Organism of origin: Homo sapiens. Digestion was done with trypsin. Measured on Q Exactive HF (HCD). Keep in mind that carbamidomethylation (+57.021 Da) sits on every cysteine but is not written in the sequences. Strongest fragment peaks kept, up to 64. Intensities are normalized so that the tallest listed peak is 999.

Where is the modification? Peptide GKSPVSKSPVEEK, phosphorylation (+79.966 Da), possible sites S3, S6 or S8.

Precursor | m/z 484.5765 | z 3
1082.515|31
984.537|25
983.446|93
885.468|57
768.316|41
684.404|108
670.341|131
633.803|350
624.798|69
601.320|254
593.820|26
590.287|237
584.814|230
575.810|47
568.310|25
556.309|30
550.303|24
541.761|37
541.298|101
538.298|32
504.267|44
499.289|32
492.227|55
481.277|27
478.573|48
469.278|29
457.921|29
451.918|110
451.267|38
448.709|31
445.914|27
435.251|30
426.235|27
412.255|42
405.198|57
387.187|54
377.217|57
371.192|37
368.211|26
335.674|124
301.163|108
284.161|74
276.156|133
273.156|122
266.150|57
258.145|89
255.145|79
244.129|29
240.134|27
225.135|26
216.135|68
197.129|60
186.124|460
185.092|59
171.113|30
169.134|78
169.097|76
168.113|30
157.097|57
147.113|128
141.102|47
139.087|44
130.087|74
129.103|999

S8 accounts for y7^2+ at 448.709, b7 at 684.404 and y6 at 768.316, which S6 cannot do. The assignment to S8 agrees with b3 at 273.156, y10^2+ at 590.287 and b7 at 684.404, while the assignment to S3 does not. site: S8 | peptide: GKSPVSKS(ph)PVEEK.

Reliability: secure, 99%
Marked peaks: y1-H2O = 129.103, y1-NH3 = 130.087, y1 = 147.113, int SP-CO = 157.097, b2-H2O = 168.113, b2-NH3 = 169.097, int PV-CO = 169.134, int SP = 185.092, b2 = 186.124, int PV = 197.129, int KS = 216.135, b3-H2O = 255.145, y2-H2O = 258.145, int SPV-H2O = 266.150, b3 = 273.156, y2 = 276.156, int SPV = 284.161, y5^2+ = 301.163, y6-H3PO4^2+ = 335.674, int SPVS = 371.192, b8-H3PO4^2+ = 377.217, y3-H2O = 387.187, y3 = 405.198, int KSPV = 412.255, y7^2+ = 448.709, b5-H2O = 451.267, prec-H3PO4^3+ = 451.918, b5 = 469.278, prec-H2O^3+ = 478.573, y8^2+ = 492.227, y4 = 504.267, b6-H2O = 538.298, y10-H3PO4^2+ = 541.298, y9^2+ = 541.761, b6 = 556.309, y11-H3PO4^2+ = 584.814, y10^2+ = 590.287, y5 = 601.320, y11-H2O^2+ = 624.798, y11^2+ = 633.803, y6-H3PO4 = 670.341, b7 = 684.404, y6 = 768.316, y8-H3PO4 = 885.468, y8 = 983.446, y9-H3PO4 = 984.537, y9 = 1082.515